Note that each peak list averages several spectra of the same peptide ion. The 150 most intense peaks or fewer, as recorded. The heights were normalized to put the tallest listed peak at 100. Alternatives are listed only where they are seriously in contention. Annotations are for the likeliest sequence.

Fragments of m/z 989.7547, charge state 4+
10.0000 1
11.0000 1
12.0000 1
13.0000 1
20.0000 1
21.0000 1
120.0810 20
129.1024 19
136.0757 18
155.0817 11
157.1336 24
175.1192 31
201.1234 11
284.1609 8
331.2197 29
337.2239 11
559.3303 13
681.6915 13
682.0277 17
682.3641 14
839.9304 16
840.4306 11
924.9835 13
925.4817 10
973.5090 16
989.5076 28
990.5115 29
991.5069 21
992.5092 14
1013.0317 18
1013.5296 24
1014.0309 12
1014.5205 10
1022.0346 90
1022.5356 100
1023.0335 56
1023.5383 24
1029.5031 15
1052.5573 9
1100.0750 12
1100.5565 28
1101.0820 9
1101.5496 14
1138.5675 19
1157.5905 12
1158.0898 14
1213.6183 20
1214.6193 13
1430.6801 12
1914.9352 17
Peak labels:
immonium F	120.08
internal PG	155.08
y1	175.12
b2	201.12
b3-H2O	284.16
y2	331.22
y4	559.33
y18^3+	681.69
y18^3+ isotope	682.03
y18^3+ 2nd isotope	682.36
y14^2+	839.93
y14^2+ isotope	840.43
y16^2+	924.98
y16^2+ isotope	925.48
y17^2+	973.51
y18-H2O^2+	1013.03
y18-H2O^2+ isotope	1013.53
y18-H2O^2+ 2nd isotope	1014.03
y18-H2O^2+ 3rd isotope	1014.52
y18^2+	1022.03
y18^2+ isotope	1022.54
y18^2+ 2nd isotope	1023.03
y18^2+ 3rd isotope	1023.54
b10	1029.50
y8	1052.56
y20^2+	1100.08
y21^2+	1157.59
y21^2+ isotope	1158.09
b12	1213.62
b12 isotope	1214.62
b14	1430.68
Best match: VTTFGESHGLALGC(cam)IVDGVPPGIPLTEADLQHDLDRR (90%)
Modifications: carbamidomethylation on C14; Elemental formula: C172H275N49O56S; Calculated mass: 3954.9898 Da; Explained intensity: 73%; Backbone bonds with an ion: 14 of 36; Order taken from the database: V1-T2, T3-L10, A11-L12, G13-C14, I15-V16, G18-V19, G22-I23, P24-D29, L30-D33, L34-D35

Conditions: Sample origin: Escherichia coli. Fragmentation mode: HCD.